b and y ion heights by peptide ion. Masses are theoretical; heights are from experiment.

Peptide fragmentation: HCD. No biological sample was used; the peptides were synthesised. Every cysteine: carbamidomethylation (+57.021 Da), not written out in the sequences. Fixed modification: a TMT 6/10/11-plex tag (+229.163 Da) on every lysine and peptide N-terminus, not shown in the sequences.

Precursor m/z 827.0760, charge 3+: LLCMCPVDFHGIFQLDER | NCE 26
175.119=7 y1
304.162=100 y2
343.254=7 b1
456.338=4 b2
532.273=6 y4
557.786=30 y9 2+
631.320=41 y10 2+
660.331=7 y5
688.833=8 y11 2+
738.367=11 y12 2+
747.409=19 b4
751.861=32 b10 2+
780.372=24 b11 2+
786.894=16 y13 2+
807.400=23 y6
836.914=22 b12 2+
907.440=29 b5
910.448=15 b13 2+
920.484=6 y7
977.505=54 y8
1088.533=53 b16 2+
1114.564=13 y9
1153.054=6 b17 2+
1218.588=23 b8
1376.659=5 y11

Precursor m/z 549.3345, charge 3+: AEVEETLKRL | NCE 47
132.102=2 y1
288.203=10 y2
301.207=35 b1
323.234=5 y3 2+
379.776=2 y4 2+
430.250=100 b2
430.300=9 y5 2+
494.821=9 y6 2+
529.318=58 b3
559.343=2 y7 2+
608.877=7 y8 2+
645.461=3 y3
658.361=48 b4
673.398=5 y9 2+
758.545=2 y4
787.404=26 b5
859.593=3 y5
888.451=12 b6
988.635=4 y6
1001.535=3 b7
1117.678=5 y7
1216.746=2 y8

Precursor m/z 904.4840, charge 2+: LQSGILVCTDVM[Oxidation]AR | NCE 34
175.119=42 y1
246.156=16 y2
343.254=100 b1
393.191=3 y3
471.313=65 b2
492.260=52 y4
558.345=27 b3
607.287=3 y5
615.366=37 b4
708.334=3 y6
728.450=67 b5
841.534=75 b6
868.365=9 y7
940.603=62 b7
967.434=9 y8
1080.518=5 y9
1100.634=8 b8
1193.602=3 y10
1201.681=3 b9
1250.623=4 y11
1316.708=38 b10
1415.777=8 b11
1465.714=3 y13

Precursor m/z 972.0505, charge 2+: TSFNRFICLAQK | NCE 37
331.218=21 b1
376.276=100 y1
418.250=19 b2
504.334=57 y2
565.318=12 b3
575.371=59 y3
628.326=16 b8 2+
632.873=8 y8 2+
679.361=10 b4
684.868=9 b9 2+
688.456=28 y4
720.387=18 b10 2+
763.429=17 y10 2+
784.416=24 b11 2+
806.945=8 y11 2+
835.462=32 b5
848.486=71 y5
961.570=32 y6
982.531=10 b6
1095.615=20 b7
1108.639=56 y7
1255.646=11 b8
1368.730=19 b9
1378.783=8 y9
1439.767=33 b10
1525.851=9 y10
1567.825=45 b11
1612.883=18 y11